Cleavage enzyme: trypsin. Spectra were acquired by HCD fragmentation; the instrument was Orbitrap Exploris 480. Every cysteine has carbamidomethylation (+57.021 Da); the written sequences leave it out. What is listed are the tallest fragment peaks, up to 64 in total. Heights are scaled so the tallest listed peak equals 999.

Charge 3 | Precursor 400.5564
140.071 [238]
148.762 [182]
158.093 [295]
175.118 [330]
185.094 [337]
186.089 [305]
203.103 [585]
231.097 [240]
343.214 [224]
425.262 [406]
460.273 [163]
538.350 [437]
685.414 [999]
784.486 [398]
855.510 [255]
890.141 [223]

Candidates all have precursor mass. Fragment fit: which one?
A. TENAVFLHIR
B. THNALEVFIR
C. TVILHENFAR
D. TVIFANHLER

Option: A; peptide: TENAVFLHIR.

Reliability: secure
Matched peaks: 158.093 y1-NH3; 175.118 y1; 186.089 int NA; 203.103 a2; 231.097 b2; 343.214 y5++; 425.262 y3; 538.350 y4; 685.414 y5; 784.486 y6; 855.510 y7